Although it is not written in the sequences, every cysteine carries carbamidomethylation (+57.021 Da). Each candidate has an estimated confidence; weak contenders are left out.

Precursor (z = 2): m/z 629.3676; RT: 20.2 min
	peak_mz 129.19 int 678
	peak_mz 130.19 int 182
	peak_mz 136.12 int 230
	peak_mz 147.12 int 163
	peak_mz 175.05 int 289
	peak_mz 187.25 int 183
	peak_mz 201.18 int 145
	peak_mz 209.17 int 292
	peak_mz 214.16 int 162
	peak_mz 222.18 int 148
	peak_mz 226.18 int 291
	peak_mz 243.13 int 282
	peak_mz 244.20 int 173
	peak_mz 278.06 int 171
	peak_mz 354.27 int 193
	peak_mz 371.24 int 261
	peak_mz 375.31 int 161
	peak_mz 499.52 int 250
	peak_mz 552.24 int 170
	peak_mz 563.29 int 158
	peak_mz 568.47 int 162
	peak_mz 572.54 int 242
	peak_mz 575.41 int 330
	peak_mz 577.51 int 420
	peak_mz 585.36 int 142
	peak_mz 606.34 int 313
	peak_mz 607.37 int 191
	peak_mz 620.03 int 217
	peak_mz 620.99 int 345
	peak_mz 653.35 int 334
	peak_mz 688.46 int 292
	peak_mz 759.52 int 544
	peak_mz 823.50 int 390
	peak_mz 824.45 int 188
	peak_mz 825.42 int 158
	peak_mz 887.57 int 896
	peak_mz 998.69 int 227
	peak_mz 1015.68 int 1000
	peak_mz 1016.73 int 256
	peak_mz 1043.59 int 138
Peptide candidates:
  NKQQAISILSR (0.99)
Monoisotopic mass: 1256.7201 Da | Precursor error: +0.4 ppm | Intensity explained: 48% | Bond coverage: 8 of 10 | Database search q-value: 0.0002 | Protein match: Periplasmic chaperone PpiD (ppiD, P57550)
Labelled peaks: 175.05 (y1), 375.31 (y3), 575.41 (y5), 688.46 (y6), 759.52 (y7), 887.57 (y8), 1015.68 (y9), 572.54 (y10++), 243.13 (b2), 371.24 (b3), 998.69 (y9-NH3), 226.18 (b2-NH3), 354.27 (b3-NH3), 552.24 (b5-H2O), 1016.73 (y9 isotope)

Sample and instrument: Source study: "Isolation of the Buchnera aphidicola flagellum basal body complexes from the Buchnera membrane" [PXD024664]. The sample was sourced from Buchnera aphidicola str. APS (Acyrthosiphon pisum). Conditions of this sample: strain: APS (symbiont of Acyrthosiphon pisum); material: Buchnera cells isolated from pea aphids; host: Acyrthosiphon pisum line LSR1, 4th instar. Proteolytic enzyme: trypsin. What were the spectra measured on? Orbitrap Fusion. The fragment scans are low resolution (about ±0.5 m/z).